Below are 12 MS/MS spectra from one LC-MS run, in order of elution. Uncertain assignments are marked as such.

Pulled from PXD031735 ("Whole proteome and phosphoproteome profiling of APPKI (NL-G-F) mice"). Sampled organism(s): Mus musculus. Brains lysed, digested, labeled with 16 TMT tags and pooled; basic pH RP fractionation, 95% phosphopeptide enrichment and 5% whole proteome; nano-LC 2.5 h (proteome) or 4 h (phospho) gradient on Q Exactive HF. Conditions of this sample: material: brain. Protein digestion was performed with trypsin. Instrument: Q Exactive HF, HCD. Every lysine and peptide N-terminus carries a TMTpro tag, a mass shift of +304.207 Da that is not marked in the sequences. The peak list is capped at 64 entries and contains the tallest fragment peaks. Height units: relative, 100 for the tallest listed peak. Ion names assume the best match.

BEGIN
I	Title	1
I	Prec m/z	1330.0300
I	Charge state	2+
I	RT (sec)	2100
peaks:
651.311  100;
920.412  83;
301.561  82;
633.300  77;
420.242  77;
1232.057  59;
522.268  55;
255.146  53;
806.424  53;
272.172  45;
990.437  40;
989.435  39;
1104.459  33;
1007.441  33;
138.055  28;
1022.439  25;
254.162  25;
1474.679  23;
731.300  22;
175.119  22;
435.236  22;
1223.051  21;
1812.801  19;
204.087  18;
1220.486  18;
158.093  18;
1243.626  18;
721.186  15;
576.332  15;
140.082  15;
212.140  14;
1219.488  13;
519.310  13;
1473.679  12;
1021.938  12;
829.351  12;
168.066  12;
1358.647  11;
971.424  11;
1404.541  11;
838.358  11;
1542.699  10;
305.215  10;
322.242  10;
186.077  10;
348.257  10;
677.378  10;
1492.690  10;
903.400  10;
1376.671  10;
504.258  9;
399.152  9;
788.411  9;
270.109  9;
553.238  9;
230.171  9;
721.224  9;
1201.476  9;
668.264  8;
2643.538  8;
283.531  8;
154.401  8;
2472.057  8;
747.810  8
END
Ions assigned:
m/z 175.12: y1
m/z 272.17: y2
m/z 435.24: y3
m/z 522.27: y4
m/z 651.31: y5
m/z 920.41: y8
m/z 420.24: b1
m/z 519.31: b2
m/z 576.33: b3
m/z 677.38: b4
m/z 806.42: b5
m/z 158.09: y1-NH3
m/z 254.16: y2-H2O
m/z 255.15: y2-NH3
m/z 504.26: y4-H2O
m/z 633.30: y5-H2O
m/z 989.44: y9-H3PO4
m/z 1104.46: y10-H3PO4
m/z 1219.49: y11-H3PO4
m/z 788.41: b5-H2O
m/z 1243.63: b9-H3PO4
m/z 1358.65: b10-H3PO4
m/z 1473.68: b11-H3PO4
m/z 270.11: internal PGD
m/z 399.15: internal PGDE
m/z 305.22: intact tag
m/z 990.44: y9-H3PO4 isotope
m/z 1220.49: y11-H3PO4 isotope
m/z 1474.68: b11-H3PO4 isotope
Hits:
#1 DVGTEPRS(ph)DDDS(ph)PGDESYPR via the M+1 peak, 99%
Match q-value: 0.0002; Protein match: Lysosomal-trafficking regulator (Lyst, P97412); Residues: 2196-2215

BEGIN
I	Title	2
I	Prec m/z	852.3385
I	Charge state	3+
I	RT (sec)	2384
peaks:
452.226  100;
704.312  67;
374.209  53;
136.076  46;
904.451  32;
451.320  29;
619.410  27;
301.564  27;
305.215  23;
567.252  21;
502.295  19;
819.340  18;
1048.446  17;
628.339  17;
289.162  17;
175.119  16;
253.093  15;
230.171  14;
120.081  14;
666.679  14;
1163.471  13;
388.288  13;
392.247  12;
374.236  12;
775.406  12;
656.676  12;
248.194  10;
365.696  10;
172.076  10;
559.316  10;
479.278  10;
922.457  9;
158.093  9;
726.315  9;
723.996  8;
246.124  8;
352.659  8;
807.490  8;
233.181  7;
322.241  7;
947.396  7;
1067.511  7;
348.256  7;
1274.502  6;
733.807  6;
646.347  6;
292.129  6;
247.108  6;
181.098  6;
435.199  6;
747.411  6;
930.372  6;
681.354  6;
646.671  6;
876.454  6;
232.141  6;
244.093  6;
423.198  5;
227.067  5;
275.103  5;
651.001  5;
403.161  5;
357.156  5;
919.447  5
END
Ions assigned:
m/z 175.12: y1
m/z 232.14: y2
m/z 289.16: y3
m/z 452.23: y4
m/z 567.25: y5
m/z 704.31: y6
m/z 352.66: y6++
m/z 819.34: y7
m/z 947.40: y8
m/z 1048.45: y9
m/z 1163.47: y10
m/z 158.09: y1-NH3
m/z 435.20: y4-NH3
m/z 930.37: y8-NH3
m/z 1274.50: y11-NH3
m/z 502.30: b2-H3PO4
m/z 559.32: b3-H3PO4
m/z 646.35: b4-H3PO4
m/z 726.32: b4-H2O
m/z 922.46: b6-H3PO4
m/z 244.09: internal QD
m/z 253.09: internal DH
m/z 292.13: internal GSF
m/z 120.08: imm. F
m/z 136.08: imm. Y
m/z 305.22: intact tag
Hits:
#1 S(ph)QGSFEY(ph)QDTQDHDYGGR via the M+1 peak, 90%
#2 SQGS(ph)FEY(ph)QDTQDHDYGGR via the M+1 peak, 5%
Same sequence; the site is what is uncertain.
Protein match: Protein bassoon (Bsn, O88737); Residues: 1233-1250

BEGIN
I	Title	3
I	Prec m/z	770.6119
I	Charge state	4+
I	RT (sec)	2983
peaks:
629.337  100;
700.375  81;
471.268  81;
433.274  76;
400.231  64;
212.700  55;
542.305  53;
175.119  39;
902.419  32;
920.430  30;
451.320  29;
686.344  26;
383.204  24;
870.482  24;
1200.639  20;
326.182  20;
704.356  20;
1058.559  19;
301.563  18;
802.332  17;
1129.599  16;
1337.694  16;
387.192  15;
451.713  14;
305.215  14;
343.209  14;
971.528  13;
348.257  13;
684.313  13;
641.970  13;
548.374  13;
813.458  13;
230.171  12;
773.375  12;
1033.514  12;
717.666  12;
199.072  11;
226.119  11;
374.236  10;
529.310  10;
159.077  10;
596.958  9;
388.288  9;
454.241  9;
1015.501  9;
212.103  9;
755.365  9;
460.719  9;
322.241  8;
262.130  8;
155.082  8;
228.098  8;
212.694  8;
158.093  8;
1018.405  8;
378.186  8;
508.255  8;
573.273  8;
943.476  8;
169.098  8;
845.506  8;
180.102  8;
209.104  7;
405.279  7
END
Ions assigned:
m/z 175.12: y1
m/z 343.21: y3
m/z 400.23: y4
m/z 471.27: y5
m/z 542.31: y6
m/z 629.34: y7
m/z 700.38: y8
m/z 813.46: y9
m/z 870.48: y10
m/z 971.53: y11
m/z 1058.56: y12
m/z 1129.60: y13
m/z 1200.64: y14
m/z 1337.69: y15
m/z 433.27: b1
m/z 802.33: b4
m/z 1018.41: b6
m/z 158.09: y1-NH3
m/z 326.18: y3-NH3
m/z 383.20: y4-NH3
m/z 454.24: y5-NH3
m/z 704.36: b4-H3PO4
m/z 920.43: b6-H3PO4
m/z 1033.51: b7-H3PO4
m/z 405.28: a1
m/z 155.08: internal GP
m/z 159.08: internal AS
m/z 169.10: internal PA
m/z 209.10: internal HA
m/z 226.12: internal AGP
m/z 305.22: intact tag
Hits:
#1 QS(ph)SDSELM(ox)AQQHHAASTGLASAAGPAR, 60%
#2 QSS(ph)DSELM(ox)AQQHHAASTGLASAAGPAR, 40%
Same sequence; the site is what is uncertain.
Protein match: SH3 and multiple ankyrin repeat domains protein 3 (Shank3, Q4ACU6); Residues: 1436-1462

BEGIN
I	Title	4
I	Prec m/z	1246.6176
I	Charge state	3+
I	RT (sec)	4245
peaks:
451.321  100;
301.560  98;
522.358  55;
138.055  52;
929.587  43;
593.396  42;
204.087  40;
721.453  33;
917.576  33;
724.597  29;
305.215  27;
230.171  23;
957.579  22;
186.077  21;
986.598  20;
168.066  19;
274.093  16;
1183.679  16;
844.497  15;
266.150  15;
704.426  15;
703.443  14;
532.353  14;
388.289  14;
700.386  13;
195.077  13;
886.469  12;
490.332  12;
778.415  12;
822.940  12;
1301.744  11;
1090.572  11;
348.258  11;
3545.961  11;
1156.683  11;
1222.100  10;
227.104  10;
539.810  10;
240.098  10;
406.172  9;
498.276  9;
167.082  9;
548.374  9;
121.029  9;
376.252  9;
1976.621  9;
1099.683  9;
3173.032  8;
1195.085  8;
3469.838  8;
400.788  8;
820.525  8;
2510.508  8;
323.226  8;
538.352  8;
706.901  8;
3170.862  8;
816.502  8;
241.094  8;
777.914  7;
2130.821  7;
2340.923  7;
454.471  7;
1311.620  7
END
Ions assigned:
m/z 451.32: y1
m/z 522.36: y2
m/z 593.40: y3
m/z 721.45: y4
m/z 820.53: y5
m/z 917.58: y6
m/z 376.25: b1
m/z 532.35: b2
m/z 844.50: b5
m/z 957.58: b6
m/z 1183.68: b8
m/z 886.47: b14++
m/z 703.44: y4-H2O
m/z 704.43: y4-NH3
m/z 986.60: y7-H3PO4
m/z 1099.68: y8-H3PO4
m/z 1301.74: y10-H3PO4
m/z 777.91: b12-H2O++
m/z 348.26: a1
m/z 816.50: a5
m/z 929.59: a6
m/z 305.22: intact tag
m/z 778.42: b12-H2O++ isotope
Hits:
#1 ARPSQLPEQSSSAQQNGS(ph)VSDIS(ph)PVQAAK via the M+2 peak, 35%
#2 ARPSQLPEQSSS(ph)AQQNGSVSDIS(ph)PVQAAK via the M+2 peak, 25%
#3 ARPSQLPEQS(ph)SSAQQNGSVSDIS(ph)PVQAAK via the M+2 peak, 15%
#4 ARPSQLPEQSS(ph)SAQQNGSVSDIS(ph)PVQAAK via the M+2 peak, 15%
Same sequence; the site is what is uncertain.
Protein match: Kinesin-like protein KIF2A (Kif2a, P28740); Residues: 117-145

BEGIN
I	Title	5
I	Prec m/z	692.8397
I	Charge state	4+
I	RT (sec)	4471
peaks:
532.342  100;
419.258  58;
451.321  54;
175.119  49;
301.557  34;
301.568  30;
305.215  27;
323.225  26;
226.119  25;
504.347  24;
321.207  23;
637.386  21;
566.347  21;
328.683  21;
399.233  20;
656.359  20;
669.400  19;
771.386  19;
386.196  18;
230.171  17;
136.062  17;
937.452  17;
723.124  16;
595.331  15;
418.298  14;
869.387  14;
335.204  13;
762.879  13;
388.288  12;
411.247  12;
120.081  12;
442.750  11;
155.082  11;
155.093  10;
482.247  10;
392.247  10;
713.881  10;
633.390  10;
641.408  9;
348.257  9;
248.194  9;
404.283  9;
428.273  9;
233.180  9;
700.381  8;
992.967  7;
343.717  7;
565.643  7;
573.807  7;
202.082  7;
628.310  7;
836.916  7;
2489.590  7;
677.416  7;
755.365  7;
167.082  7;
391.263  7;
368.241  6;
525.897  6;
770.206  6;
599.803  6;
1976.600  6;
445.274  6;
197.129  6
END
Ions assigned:
m/z 175.12: y1
m/z 428.27: y3
m/z 656.36: y5
m/z 328.68: y5++
m/z 771.39: y6
m/z 386.20: y6++
m/z 599.80: y10++
m/z 628.31: y11++
m/z 419.26: b1
m/z 532.34: b2
m/z 669.40: b3
m/z 335.20: b3++
m/z 399.23: b4++
m/z 442.75: b5++
m/z 411.25: y3-NH3
m/z 869.39: y7-NH3
m/z 762.88: y14-H3PO4++
m/z 391.26: a1
m/z 504.35: a2
m/z 641.41: a3
m/z 202.08: internal SN
m/z 482.25: internal NNPR
m/z 120.08: imm. F
m/z 305.22: intact tag
Hits:
#1 NLHQSNFSLS(ph)GAQIDDNNPRR via the M+1 peak, 55%
#2 NLHQSNFS(ph)LSGAQIDDNNPRR via the M+1 peak, 40%
Same sequence; the site is what is uncertain.
Protein match: Dihydropyrimidinase-related protein 1 (Crmp1, P97427); Residues: 533-553

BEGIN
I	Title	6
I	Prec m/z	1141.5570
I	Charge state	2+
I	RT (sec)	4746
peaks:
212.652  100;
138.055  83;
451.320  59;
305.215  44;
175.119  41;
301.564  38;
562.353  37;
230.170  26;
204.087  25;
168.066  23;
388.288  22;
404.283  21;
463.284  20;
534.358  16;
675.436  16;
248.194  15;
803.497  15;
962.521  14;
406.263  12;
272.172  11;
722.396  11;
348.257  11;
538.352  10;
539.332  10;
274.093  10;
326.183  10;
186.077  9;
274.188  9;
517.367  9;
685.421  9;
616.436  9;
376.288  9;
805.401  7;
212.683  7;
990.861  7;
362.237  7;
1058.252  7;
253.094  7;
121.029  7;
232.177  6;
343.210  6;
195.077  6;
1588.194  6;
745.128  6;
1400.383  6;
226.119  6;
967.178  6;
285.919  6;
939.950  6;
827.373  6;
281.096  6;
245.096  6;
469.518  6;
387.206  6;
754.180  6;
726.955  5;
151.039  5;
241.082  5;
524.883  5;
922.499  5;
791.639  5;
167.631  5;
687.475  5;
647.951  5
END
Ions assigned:
m/z 451.32: y1
m/z 538.35: y2
m/z 685.42: y3
m/z 406.26: b1
m/z 463.28: b2
m/z 562.35: b3
m/z 675.44: b4
m/z 803.50: b5
m/z 534.36: a3
m/z 305.22: intact tag
Hits:
#1 TGVIQT(ph)STEQS(ph)FSK via the M+1 peak, 25%
#2 TGVIQTS(ph)TEQS(ph)FSK via the M+1 peak, 20%
#3 TGVIQT(ph)S(ph)TEQSFSK via the M+1 peak, 15%
#4 TGVIQTST(ph)EQS(ph)FSK via the M+1 peak, 10%
#5 anything else, 30%
Same sequence; the site is what is uncertain.

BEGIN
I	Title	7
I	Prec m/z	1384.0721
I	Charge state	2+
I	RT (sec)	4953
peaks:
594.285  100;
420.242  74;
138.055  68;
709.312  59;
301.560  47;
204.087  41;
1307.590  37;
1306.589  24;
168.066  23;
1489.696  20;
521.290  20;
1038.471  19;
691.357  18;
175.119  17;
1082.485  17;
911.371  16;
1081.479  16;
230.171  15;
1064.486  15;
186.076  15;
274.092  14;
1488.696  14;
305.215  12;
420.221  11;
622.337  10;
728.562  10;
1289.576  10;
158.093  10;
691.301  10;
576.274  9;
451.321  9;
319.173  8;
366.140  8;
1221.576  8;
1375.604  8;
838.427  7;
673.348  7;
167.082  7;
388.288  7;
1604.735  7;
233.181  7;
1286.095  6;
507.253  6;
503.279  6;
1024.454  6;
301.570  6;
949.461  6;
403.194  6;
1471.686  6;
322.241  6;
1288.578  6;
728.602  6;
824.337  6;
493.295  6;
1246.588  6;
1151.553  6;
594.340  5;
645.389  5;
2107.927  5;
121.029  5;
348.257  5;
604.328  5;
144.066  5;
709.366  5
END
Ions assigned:
m/z 175.12: y1
m/z 319.17: y3
m/z 420.22: y4
m/z 507.25: y5
m/z 594.29: y6
m/z 709.31: y7
m/z 824.34: y8
m/z 911.37: y9
m/z 1024.45: y10
m/z 1081.48: y11
m/z 1306.59: y13
m/z 420.24: b1
m/z 521.29: b2
m/z 622.34: b3
m/z 158.09: y1-NH3
m/z 403.19: y4-NH3
m/z 576.27: y6-H2O
m/z 691.30: y7-H2O
m/z 1288.58: y13-H2O
m/z 1375.60: y14-H3PO4
m/z 1488.70: y15-H3PO4
m/z 503.28: b2-H2O
m/z 604.33: b3-H2O
m/z 691.36: b4-H3PO4
m/z 838.43: b5-H3PO4
m/z 493.30: a2
m/z 594.34: a3
m/z 305.22: intact tag
m/z 1082.49: y11 isotope
m/z 1289.58: y13-H2O isotope
m/z 1307.59: y13 isotope
m/z 1489.70: y15-H3PO4 isotope
Hits:
#1 DTTS(ph)FEDIS(ph)PQGISDDSSTGSR via the M+1 peak, 95%
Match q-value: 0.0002

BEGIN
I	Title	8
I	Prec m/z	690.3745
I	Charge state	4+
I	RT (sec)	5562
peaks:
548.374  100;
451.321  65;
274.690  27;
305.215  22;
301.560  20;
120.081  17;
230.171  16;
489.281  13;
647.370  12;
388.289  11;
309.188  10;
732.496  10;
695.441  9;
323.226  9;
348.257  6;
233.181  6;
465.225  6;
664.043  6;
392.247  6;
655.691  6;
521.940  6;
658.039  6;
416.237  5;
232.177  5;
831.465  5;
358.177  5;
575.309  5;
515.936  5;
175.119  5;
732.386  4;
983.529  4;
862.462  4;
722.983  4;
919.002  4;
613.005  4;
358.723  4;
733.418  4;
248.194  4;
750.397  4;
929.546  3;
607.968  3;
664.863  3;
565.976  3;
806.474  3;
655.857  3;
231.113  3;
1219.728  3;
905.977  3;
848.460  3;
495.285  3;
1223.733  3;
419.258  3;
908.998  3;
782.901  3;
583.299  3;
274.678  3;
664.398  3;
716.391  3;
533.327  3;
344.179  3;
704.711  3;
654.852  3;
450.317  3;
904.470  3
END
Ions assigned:
m/z 451.32: y1
m/z 548.37: y2
m/z 274.69: y2++
m/z 695.44: y3
m/z 392.25: b1
m/z 274.68: b2++
m/z 358.18: b3++
m/z 465.23: b5++
m/z 521.94: b8+++
m/z 607.97: b10+++
m/z 806.47: y4-NH3
m/z 309.19: b3-H3PO4++
m/z 358.72: b4-H3PO4++
m/z 831.47: b5-H3PO4
m/z 416.24: b5-H3PO4++
m/z 733.42: b8-H3PO4++
m/z 862.46: b10-H3PO4++
m/z 919.00: b11-H3PO4++
m/z 750.40: internal DKSD
m/z 120.08: imm. F
m/z 305.22: intact tag
Hits:
#1 SRS(ph)VDKSDEELQFPK via the M+1 peak, 98%
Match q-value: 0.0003; Protein match: Protein spire homolog 1 (Spire1, Q52KF3); Residues: 518-532

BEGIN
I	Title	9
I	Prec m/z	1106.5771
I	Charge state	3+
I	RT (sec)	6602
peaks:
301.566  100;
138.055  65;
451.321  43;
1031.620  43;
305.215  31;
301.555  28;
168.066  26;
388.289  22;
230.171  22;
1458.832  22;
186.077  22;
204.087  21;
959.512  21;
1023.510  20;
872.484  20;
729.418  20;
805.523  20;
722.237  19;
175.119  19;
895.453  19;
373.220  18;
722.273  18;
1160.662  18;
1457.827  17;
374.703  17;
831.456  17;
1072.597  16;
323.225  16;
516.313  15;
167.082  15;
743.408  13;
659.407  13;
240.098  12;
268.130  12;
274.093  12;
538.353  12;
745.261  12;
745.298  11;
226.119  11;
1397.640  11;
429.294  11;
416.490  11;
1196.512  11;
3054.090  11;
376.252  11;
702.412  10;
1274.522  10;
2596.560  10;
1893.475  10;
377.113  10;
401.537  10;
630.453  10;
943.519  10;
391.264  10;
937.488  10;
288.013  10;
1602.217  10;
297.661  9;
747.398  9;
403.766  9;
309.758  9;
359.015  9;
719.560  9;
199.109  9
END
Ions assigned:
m/z 175.12: y1
m/z 373.22: y3
m/z 805.52: y4
m/z 1031.62: y6
m/z 516.31: y6++
m/z 1160.66: y7
m/z 1457.83: y10
m/z 729.42: y10++
m/z 895.45: b5
m/z 1023.51: b6
m/z 702.41: b4-CH4SO
m/z 831.46: b5-CH4SO
m/z 959.51: b6-CH4SO
m/z 1072.60: b7-CH4SO
m/z 391.26: a1
m/z 305.22: intact tag
m/z 1458.83: y10 isotope
Hits:
#1 NM(ox)TVEQLLTGSPTS(ph)PTVEPEKPTR via the M+1 peak, 55%
#2 NM(ox)TVEQLLTGS(ph)PTSPTVEPEKPTR via the M+1 peak, 20%
#3 NM(ox)TVEQLLT(ph)GSPTSPTVEPEKPTR via the M+1 peak, 10%
#4 anything else, 15%
Same sequence; the site is what is uncertain.
Protein match: (E3-independent) E2 ubiquitin-conjugating enzyme UBE2O (Ube2o, Q6ZPJ3); Residues: 823-846

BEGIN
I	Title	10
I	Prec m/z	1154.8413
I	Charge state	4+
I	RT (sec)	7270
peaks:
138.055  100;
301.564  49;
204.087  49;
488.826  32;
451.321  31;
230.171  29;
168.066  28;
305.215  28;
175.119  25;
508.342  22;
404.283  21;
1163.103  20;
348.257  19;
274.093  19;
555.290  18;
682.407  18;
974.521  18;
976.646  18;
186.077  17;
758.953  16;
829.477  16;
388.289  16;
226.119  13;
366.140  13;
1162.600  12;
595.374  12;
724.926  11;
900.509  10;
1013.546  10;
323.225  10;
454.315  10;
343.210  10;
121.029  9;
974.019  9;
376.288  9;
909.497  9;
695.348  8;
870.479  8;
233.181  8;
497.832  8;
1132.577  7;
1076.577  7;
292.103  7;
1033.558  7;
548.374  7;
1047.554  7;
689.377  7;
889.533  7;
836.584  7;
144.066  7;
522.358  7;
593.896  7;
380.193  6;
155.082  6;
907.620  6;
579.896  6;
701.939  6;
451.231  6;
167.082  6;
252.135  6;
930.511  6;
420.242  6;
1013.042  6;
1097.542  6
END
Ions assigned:
m/z 451.32: y1
m/z 508.34: y2
m/z 595.37: y3
m/z 682.41: y4
m/z 829.48: y5
m/z 900.51: y6
m/z 870.48: y10++
m/z 1013.04: y13++
m/z 1162.60: y16++
m/z 404.28: b1
m/z 836.58: b2
m/z 907.62: b3
m/z 454.32: b3++
m/z 976.65: b4-H3PO4
m/z 488.83: b4-H3PO4++
m/z 593.90: b6-H3PO4++
m/z 758.95: b9-H3PO4++
m/z 909.50: b12-H3PO4++
m/z 974.02: b13-H3PO4++
m/z 1047.55: b14-H3PO4++
m/z 376.29: a1
m/z 305.22: intact tag
m/z 974.52: b13-H3PO4++ isotope
m/z 1013.55: y13++ isotope
m/z 1163.10: y16++ isotope
Hits:
#1 VKAS(ph)PITNDGEDEFVPSDGLDKDEYAFSSGK via the M+2 peak, 98%
Protein match: DNA topoisomerase 2-beta (Top2b, Q64511); Residues: 1384-1414

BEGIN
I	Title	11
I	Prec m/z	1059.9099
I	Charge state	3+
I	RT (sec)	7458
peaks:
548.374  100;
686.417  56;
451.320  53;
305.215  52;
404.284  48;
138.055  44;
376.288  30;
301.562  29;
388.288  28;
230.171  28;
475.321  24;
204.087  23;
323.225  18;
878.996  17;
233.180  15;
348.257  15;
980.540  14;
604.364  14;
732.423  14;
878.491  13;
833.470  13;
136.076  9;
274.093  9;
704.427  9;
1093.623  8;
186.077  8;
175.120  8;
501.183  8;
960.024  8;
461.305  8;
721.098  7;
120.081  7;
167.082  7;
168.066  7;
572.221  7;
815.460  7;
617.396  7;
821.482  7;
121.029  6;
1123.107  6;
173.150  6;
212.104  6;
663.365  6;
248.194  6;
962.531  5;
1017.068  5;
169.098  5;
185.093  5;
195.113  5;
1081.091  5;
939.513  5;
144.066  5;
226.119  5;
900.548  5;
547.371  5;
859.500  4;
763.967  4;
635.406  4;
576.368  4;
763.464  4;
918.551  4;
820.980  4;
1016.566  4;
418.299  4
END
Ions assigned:
m/z 451.32: y1
m/z 548.37: y2
m/z 635.41: y3
m/z 404.28: b1
m/z 475.32: b2
m/z 604.36: b3
m/z 732.42: b4
m/z 833.47: b5
m/z 980.54: b6
m/z 1093.62: b7
m/z 763.46: b8++
m/z 820.98: b9++
m/z 878.49: b10++
m/z 960.02: b11++
m/z 1016.57: b12++
m/z 1081.09: b13++
m/z 617.40: y3-H2O
m/z 704.43: y4-H3PO4
m/z 918.55: y6-H3PO4
m/z 815.46: b5-H2O
m/z 962.53: b6-H2O
m/z 1123.11: b14-NH3++
m/z 376.29: a1
m/z 576.37: a3
m/z 167.08: internal SP-H2O
m/z 185.09: internal SP
m/z 663.37: internal KDD
m/z 120.08: imm. F
m/z 136.08: imm. Y
m/z 305.22: intact tag
m/z 763.97: b8++ isotope
m/z 821.48: b9++ isotope
m/z 879.00: b10++ isotope
m/z 1017.07: b12++ isotope
Hits:
#1 VAEQTFIKDDYLETLS(ph)SPK via the M+1 peak, 65%
#2 VAEQTFIKDDYLETLSS(ph)PK via the M+1 peak, 20%
#3 VAEQTFIKDDYLET(ph)LSSPK via the M+1 peak, 15%
Same sequence; the site is what is uncertain.
Protein match: SH3-containing GRB2-like protein 3-interacting protein 1 (Sgip1, Q8VD37); Residues: 382-400

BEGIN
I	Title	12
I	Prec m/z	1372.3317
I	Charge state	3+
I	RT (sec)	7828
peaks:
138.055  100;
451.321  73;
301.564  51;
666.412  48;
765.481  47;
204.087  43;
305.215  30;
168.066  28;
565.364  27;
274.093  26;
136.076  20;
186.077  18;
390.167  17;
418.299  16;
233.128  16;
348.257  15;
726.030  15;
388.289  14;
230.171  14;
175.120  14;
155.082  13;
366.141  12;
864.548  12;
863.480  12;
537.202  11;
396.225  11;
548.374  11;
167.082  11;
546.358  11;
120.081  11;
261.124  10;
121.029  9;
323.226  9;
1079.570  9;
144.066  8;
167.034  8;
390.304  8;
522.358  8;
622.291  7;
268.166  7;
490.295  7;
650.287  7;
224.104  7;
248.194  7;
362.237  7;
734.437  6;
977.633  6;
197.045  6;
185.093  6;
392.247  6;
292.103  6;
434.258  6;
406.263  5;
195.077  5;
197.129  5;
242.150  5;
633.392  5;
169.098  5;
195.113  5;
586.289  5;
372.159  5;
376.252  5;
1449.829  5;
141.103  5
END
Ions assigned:
m/z 451.32: y1
m/z 565.36: y2
m/z 666.41: y3
m/z 765.48: y4
m/z 864.55: y5
m/z 977.63: y6
m/z 418.30: b1
m/z 546.36: b2
m/z 633.39: b3
m/z 734.44: b4
m/z 863.48: b5
m/z 1449.83: y10-CH4SO
m/z 1079.57: b7-H3PO4
m/z 390.30: a1
m/z 268.17: internal PGL
m/z 372.16: internal PYE-H2O
m/z 390.17: internal PYE
m/z 396.23: internal PGLQ
m/z 537.20: internal PYEM(ox)
m/z 650.29: internal PYEM(ox)L
m/z 120.08: imm. F
m/z 136.08: imm. Y
m/z 305.22: intact tag
Hits:
#1 LQSTEFS(ph)PSGSEAGS(ph)PGLQIYPYEM(ox)LVVTNK via the M+1 peak, 45%
#2 LQSTEFS(ph)PS(ph)GSEAGSPGLQIYPYEM(ox)LVVTNK via the M+1 peak, 10%
#3 LQSTEFS(ph)PSGS(ph)EAGSPGLQIYPYEM(ox)LVVTNK via the M+1 peak, 10%
#4 LQSTEFS(ph)PSGSEAGSPGLQIYPY(ph)EM(ox)LVVTNK via the M+1 peak, 5%
#5 anything else, 30%
Same sequence; the site is what is uncertain.